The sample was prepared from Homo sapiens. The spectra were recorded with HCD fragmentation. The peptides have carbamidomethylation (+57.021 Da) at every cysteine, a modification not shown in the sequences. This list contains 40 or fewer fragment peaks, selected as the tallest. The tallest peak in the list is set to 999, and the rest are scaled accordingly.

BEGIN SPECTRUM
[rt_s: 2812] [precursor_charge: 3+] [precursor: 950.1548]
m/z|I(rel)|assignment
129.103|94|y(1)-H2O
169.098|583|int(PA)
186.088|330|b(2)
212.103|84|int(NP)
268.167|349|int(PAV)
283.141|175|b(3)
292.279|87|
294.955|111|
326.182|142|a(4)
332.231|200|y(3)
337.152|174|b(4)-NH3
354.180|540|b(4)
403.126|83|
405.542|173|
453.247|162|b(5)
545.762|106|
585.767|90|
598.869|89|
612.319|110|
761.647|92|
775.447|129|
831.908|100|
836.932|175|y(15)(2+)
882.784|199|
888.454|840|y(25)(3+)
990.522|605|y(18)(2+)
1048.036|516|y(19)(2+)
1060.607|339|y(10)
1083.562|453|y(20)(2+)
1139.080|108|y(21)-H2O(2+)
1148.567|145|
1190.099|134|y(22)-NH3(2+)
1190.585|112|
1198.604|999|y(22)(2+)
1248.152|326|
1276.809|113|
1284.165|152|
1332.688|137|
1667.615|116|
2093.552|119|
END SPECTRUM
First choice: ANPAVTEAN(deam)GHIHFDNVSVVSLQDGKK
Estimated probability: 90%
PTMs: deamidation on N9 | Elemental formula: C123H194N36O42 | Matched intensity: 73% | Bond coverage: 10 of 26 | Order taken from the database: A1-N2, T6-E7, G10-I12, H13-V17, S18-D24, G25-K27